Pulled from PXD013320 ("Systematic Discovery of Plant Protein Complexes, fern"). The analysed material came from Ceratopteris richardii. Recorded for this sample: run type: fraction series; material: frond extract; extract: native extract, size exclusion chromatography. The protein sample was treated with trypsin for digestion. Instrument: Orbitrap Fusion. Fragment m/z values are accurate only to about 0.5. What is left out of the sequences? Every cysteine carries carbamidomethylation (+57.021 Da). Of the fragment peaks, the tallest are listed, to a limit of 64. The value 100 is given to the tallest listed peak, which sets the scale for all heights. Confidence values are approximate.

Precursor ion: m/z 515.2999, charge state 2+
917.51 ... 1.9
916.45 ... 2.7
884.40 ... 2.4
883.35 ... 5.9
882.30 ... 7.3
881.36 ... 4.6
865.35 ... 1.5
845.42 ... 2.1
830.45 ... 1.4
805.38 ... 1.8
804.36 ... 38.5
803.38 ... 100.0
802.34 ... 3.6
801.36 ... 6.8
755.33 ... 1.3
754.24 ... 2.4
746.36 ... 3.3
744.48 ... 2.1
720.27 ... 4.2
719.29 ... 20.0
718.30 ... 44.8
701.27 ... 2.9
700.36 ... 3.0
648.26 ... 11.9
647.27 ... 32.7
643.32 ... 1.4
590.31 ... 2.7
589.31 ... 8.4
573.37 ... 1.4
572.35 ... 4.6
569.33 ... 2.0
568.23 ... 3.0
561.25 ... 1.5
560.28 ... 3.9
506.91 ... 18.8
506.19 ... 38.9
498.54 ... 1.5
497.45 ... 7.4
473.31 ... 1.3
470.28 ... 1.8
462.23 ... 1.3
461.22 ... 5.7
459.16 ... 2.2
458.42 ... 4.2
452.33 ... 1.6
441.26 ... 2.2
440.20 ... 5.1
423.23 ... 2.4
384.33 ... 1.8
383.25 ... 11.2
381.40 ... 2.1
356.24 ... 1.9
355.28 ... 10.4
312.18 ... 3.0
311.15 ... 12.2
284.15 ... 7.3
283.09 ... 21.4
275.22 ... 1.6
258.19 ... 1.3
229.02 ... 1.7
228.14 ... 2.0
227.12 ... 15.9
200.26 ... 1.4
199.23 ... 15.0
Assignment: IIGVSVDAAGK - 99%
Precursor mass error: -1.3 ppm
Annotation:
a2	199.23
b2	227.12
b3	284.15
a4	355.28
b4	383.25
b4 isotope	384.33
y5	461.22
y5 isotope	462.23
b5	470.28
prec-H2O++	506.19
y6	560.28
y6 isotope	561.25
y7	647.27
y7 isotope	648.26
y8	746.36
y9	803.38
y9 isotope	804.36
y10	916.45
y10 isotope	917.51